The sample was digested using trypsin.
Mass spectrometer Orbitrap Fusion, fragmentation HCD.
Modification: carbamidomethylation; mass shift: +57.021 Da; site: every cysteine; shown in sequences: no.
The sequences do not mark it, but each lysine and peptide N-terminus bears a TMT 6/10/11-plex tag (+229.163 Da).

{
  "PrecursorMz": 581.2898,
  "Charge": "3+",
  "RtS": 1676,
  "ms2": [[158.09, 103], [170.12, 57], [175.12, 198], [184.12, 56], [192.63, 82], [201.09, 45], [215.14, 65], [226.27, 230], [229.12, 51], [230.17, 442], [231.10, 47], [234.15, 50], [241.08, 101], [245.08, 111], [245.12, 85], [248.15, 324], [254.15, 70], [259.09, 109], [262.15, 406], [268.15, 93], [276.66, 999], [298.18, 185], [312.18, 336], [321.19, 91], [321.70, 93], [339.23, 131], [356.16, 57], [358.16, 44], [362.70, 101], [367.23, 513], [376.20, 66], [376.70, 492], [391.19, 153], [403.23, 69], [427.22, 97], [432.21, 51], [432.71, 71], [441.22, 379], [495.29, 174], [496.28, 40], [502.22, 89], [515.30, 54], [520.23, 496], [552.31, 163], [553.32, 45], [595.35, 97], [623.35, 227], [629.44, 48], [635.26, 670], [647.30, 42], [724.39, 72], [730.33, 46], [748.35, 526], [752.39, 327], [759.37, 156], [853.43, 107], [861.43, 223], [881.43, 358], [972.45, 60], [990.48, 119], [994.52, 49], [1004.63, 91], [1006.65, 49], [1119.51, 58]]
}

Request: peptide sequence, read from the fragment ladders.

Charge 3+ and m/z 581.2898 put the neutral mass of the precursor at 1740.848 Da.

y series from the C-terminal end, starting value H2O + H+ (19.018):
y1 175.12: +156.10 = R
y2 262.15: +87.03 = S
y3 391.19: +129.04 = E
y4 520.23: +129.04 = E
y5 635.26: +115.03 = D
y6 748.35: +113.09 = L/I
y7 861.43: +113.08 = L/I
y8 990.48: +129.05 = E
y9 1119.51: +129.03 = E
Last y ion to whole peptide (MH+): 622.34 = a gap, not read here

With a proton (1.007) as the starting point, the b ladder from the N-terminus reads:
b1 367.23: +366.22 = H with the terminal +229.16
b2 495.29: +128.06 = Q
b3 552.31: +57.02 = G
b4 623.35: +71.04 = A
b5 752.39: +129.04 = E
b6 881.43: +129.04 = E
b7 994.52: +113.09 = L/I

Result: HQGAEELLDEESR, 1740.848 Da (calculated). The mass differences alone cannot distinguish L from I.

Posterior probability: 0.99
Fragment matches: 158.09: y1-NH3+ | 175.12: y1+ | 184.12: b1++ | 201.09: internal AE | 229.12: internal LD | 230.17: whole tag | 231.10: internal EE-CO | 241.08: internal EE-H2O | 245.08: internal DE | 245.12: y2-NH3+ | 248.15: b2++ | 259.09: internal EE | 262.15: y2+ | 268.15: b3-NH3++ | 276.66: b3++ | 312.18: b4++ | 339.23: a1+ | 367.23: b1+ | 376.70: b5++ | 391.19: y3+ | 432.21: b6-H2O++ | 432.71: b6-NH3++ | 441.22: b6++ | 495.29: b2+ | 502.22: y4-H2O+ | 520.23: y4+ | 552.31: b3+ | 595.35: a4+ | 623.35: b4+ | 635.26: y5+ | 730.33: y6-H2O+ | 748.35: y6+ | 752.39: b5+ | 853.43: a6+ | 861.43: y7+ | 881.43: b6+ | 972.45: y8-H2O+ | 990.48: y8+ | 994.52: b7+ | 1119.51: y9+